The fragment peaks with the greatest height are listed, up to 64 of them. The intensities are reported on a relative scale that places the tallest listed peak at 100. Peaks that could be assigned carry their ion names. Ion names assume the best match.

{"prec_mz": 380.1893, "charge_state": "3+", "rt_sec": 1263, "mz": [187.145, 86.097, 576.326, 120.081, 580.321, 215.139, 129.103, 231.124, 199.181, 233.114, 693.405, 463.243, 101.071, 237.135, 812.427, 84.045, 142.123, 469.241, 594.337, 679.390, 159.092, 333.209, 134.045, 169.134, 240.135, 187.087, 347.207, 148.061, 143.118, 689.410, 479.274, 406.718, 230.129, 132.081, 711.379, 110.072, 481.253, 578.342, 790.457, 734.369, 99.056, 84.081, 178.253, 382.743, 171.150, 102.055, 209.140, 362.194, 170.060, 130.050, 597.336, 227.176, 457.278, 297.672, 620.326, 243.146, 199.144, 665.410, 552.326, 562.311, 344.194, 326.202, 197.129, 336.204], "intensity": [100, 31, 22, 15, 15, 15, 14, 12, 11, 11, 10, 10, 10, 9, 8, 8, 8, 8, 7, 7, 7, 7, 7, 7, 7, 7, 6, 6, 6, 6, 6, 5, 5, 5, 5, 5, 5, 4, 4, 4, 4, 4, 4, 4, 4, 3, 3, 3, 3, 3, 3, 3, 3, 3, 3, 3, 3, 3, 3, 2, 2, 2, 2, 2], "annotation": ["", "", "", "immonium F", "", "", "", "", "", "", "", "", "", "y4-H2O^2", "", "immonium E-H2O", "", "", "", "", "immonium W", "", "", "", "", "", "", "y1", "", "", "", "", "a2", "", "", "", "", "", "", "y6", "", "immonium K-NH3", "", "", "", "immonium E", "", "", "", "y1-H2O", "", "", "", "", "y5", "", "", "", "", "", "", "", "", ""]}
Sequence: AWFNEKSKE
Estimated probability: 90%
Other contenders: n/a
Intensity explained: 13% | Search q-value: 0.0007 | Protein: Keratin, type I cytoskeletal 10 (KRT10, P13645) | Position in protein: 338-346

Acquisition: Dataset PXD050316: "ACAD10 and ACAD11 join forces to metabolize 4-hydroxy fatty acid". Sample species: Homo sapiens. The sample: material: cell lysate affinity pull-down; extract: anti-HA pull-down. The protease here was Glu-C. Precursors were fragmented using HCD; instrument: Orbitrap Fusion Lumos.